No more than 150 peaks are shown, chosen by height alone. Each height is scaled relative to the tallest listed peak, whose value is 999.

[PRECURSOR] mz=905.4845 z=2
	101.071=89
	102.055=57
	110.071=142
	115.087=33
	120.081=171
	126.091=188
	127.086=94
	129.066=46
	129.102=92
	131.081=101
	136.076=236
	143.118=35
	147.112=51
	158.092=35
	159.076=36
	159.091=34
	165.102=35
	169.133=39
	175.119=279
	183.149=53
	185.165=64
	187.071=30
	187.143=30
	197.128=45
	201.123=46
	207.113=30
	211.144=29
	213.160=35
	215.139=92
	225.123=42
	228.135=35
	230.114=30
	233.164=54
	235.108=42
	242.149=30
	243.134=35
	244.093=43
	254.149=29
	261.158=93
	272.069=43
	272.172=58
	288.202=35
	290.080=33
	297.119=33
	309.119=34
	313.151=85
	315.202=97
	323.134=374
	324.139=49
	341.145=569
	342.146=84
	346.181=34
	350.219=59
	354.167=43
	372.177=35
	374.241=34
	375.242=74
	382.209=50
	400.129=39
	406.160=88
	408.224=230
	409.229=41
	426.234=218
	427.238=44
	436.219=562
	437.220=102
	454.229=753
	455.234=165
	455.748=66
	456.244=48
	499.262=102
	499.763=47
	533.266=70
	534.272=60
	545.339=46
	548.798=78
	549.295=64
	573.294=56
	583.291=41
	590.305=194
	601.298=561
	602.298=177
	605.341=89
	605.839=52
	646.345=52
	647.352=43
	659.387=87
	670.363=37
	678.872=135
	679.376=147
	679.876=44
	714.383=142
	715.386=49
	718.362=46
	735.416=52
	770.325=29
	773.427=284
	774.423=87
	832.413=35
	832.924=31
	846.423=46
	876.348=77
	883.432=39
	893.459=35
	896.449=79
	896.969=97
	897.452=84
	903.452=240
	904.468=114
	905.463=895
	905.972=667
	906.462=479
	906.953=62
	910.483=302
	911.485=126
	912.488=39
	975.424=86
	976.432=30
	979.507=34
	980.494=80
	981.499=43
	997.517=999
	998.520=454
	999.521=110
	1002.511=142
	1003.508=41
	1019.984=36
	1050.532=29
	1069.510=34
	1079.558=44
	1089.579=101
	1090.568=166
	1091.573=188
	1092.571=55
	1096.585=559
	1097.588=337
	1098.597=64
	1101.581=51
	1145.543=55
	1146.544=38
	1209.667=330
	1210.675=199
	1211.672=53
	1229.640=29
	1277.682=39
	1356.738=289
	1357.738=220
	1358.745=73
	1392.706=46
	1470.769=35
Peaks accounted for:
ion	m/z
y1+	175.119
y2+	288.202
y4+	545.339
y5+	659.387
y6+	773.427
y7+	910.483
y8+	997.517
y8++	499.262
y9+	1096.585
y9++	548.798
y10+	1209.667
y10++	605.341
y11+	1356.738
y11++	678.872
y12++	735.416
b4+	341.145
b5+	454.229
b6+	601.298
b7+	714.383
b13++	718.362
y1-NH3+	158.092
y7-NH3+	893.459
y8-H2O+	979.507
y8-NH3+	980.494
y9-NH3+	1079.558
y11-NH3++	670.363
b4-H2O+	323.134
b5-H2O+	436.219
b6-H2O+	583.291
a4+	313.151
a5+	426.234
prec-NH3++	896.969
int(AG)	129.066
int(GT-CO)	131.081
int(GT)	159.076
int(LV-CO)	185.165
int(TI-CO)	187.143
int(TI-H2O)	197.128
int(SI)	201.123
int(LV)	213.160
int(TI)	215.139
int(AGT)	230.114
int(IF-CO)	233.164
int(IF)	261.158
int(IFL)	374.241
immonium Q	101.071
immonium H	110.071
immonium F	120.081
immonium K(ac)-NH3	126.091
immonium K(ac)	143.118
b4-H2O+ iso1	324.139
b4+ iso1	342.146
a5+ iso1	427.238
b5-H2O+ iso1	437.220
b5+ iso1	455.234
y8++ iso1	499.763
y9++ iso1	549.295
b6+ iso1	602.298
y10++ iso1	605.839
y11++ iso1	679.376
y11++ iso2	679.876
b7+ iso1	715.386
y6+ iso1	774.423
y7+ iso1	911.485
y7+ iso2	912.488
y8-NH3+ iso1	981.499
y8+ iso1	998.520
y8+ iso2	999.521
y9+ iso1	1097.588
y9+ iso2	1098.597
y10+ iso1	1210.675
y10+ iso2	1211.672
y11+ iso1	1357.738
y11+ iso2	1358.745
Leading candidate: [Gln->pyro-Glu]-QAGTIFLVSHNNK[Acetyl]SIR (confident)
Elemental formula: C80H128N24O24; Theoretical neutral mass: 1808.9533 Da; Precursor error: +0.6 ppm; Matched intensity: 63%; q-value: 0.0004; From protein: ABC transporter ATP-binding component (SCO6758, Q9X7V3); Residues: 205-220; Residues whose order the peaks leave open: Q1-T4

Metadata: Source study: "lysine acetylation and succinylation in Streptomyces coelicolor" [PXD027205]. Organism(s): Streptomyces coelicolor. Mycelium from TSB with 50 mM glucose was lysed in urea buffer with deacetylase inhibitors, TCA-precipitated and trypsin-digested. Acetyl- or succinyl-lysine peptides were enriched with antibody beads and run by nanoLC-MS/MS, data-dependent top 20, on a Q Exactive Orbitrap. Experimental condition: strain: M145; material: mycelium cells; medium: TSB with 50 mM glucose; time: log phase, 2 days. Peptides were produced with trypsin as the protease. Setup: Q Exactive HF-X, HCD.